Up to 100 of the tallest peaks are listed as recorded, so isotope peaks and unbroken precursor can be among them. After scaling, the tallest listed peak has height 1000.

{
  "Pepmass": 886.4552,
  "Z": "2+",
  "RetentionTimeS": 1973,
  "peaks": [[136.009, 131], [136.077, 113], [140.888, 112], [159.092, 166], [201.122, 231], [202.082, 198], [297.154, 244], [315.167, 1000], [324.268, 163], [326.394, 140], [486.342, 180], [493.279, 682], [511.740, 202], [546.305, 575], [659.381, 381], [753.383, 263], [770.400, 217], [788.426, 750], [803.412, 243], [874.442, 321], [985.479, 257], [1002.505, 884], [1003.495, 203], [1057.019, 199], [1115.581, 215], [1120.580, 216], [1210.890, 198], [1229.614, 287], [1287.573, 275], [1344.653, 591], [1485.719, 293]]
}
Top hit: NSLIDNIQAYFFQAK
Posterior probability: 50%
Not ruled out: NSLLDNIQAYFFQAK, probability 50%
I/L variants: identical fragment masses.
Assigned peaks (first sequence): 136.077 -> imm. Y, 201.122 -> y2-NH3, 202.082 -> b2, 297.154 -> b3-H2O, 315.167 -> b3, 493.279 -> y4, 753.383 -> b7-NH3, 770.400 -> b7, 803.412 -> y6, 874.442 -> y7, 985.479 -> y8-NH3, 1002.505 -> y8, 1115.581 -> y9, 1229.614 -> y10, 1344.653 -> y11

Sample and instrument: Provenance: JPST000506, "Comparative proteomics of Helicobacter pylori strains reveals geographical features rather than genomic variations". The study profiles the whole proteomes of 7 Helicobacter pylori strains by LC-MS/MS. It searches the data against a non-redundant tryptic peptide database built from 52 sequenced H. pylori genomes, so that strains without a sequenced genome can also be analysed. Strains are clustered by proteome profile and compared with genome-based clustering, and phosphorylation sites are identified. The sample: organism: Helicobacter pylori. Proteins were digested with trypsin.